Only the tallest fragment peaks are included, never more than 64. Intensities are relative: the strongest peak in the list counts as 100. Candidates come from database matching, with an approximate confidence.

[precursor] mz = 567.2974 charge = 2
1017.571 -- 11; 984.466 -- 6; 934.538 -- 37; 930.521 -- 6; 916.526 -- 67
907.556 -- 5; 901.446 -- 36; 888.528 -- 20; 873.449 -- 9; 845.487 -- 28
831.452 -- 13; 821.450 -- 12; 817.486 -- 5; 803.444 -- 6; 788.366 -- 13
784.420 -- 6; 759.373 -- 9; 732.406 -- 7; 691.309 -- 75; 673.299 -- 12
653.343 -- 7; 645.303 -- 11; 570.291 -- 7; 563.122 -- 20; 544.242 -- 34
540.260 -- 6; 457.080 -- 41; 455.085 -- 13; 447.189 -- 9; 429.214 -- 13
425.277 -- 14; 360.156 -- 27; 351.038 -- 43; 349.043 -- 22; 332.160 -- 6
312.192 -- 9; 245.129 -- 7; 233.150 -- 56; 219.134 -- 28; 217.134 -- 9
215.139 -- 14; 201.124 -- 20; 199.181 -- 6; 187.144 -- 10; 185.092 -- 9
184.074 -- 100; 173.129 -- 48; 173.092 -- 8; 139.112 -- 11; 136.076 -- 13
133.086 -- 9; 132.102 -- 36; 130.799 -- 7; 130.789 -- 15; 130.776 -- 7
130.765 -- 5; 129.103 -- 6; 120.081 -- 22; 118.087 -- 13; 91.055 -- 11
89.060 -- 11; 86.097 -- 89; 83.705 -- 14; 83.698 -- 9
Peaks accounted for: 132.10 (y1 +L); 233.15 (y2 +T); 245.13 (b2 +FP); 332.16 (b3 +S); 429.21 (b4 +P); 691.31 (b6 +FD); 788.37 (b7 +P); 901.45 (b8 +L); 215.14 (y2-H2O); 425.28 (y4-H2O); 784.42 (y7-H2O); 673.30 (b6-H2O); 217.13 (a2); 873.45 (a8); 312.19 (int(PLT)); 360.16 (int(PFD)); 447.19 (int(SPFD)); 544.24 (int(PSPFD)); 570.29 (int(PFDPL)); 86.10 (Imm-L/I); 120.08 (Imm-F)
Match: FPSPFDPLTL
Match confidence: 0.99
Modifications: none | Chemical formula: C56H80N10O15 | Precursor error: -0.2 ppm | Matched intensity: 40% | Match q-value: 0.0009 | From protein: Zinc finger MYM-type protein 3 (ZMYM3, Q14202) | Protein positions: 6-15 | Species: Homo sapiens | Order not shown by the fragments: F1-P2, F5-D6
Probably co-isolated: SLLDRFLATV (2+, m/z 567.83): 118.09 (y1); 201.12 (b2); 219.13 (y2); 732.41 (b6); 821.45 (y7); 845.49 (b7); 916.53 (b8); 934.54 (y8); 1017.57 (b9)

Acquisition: Sampled organism(s): Homo sapiens. The samples were not digested with a protease. Acquisition was done on Q Exactive HF.